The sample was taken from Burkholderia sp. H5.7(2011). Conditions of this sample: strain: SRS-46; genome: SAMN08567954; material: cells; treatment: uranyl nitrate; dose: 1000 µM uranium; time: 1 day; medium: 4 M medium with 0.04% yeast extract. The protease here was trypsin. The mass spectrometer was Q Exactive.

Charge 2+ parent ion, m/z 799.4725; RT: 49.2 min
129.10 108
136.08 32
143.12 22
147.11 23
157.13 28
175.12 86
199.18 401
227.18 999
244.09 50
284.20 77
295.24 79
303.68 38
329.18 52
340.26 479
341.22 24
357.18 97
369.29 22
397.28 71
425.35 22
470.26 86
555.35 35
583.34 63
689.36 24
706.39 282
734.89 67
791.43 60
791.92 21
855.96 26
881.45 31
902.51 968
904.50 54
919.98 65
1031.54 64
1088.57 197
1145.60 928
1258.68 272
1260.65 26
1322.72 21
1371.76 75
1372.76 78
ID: ILLIGGEPVPYSLAR [99%]
PTMs: none
Calculated mass: 1596.9239 Da
Mass error: +4.1 ppm
Explained intensity: 85%
Bond coverage: 8 of 14
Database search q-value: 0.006
Protein: Glutathione synthetase (gshB, A0AA88Z735)
Protein positions: 215-229
Observed mass: 1596.930 Da
Order not fixed by the main ion series: P8-V9, P10-A14
Annotation: 227.18 b2, 902.51 y8, 1145.60 y11, 340.26 b3, 199.18 a2, 706.39 y6, 1258.68 y12, 1088.57 y10, 357.18 int. IGGE, 175.12 y1, 1372.76 y13 isotope, 284.20 int. LIG, 1371.76 y13, 397.28 int. LLIG, 1031.54 y9, 244.09 int. GGE, 136.08 imm Y, 689.36 y6-NH3, 341.22 int. LIGG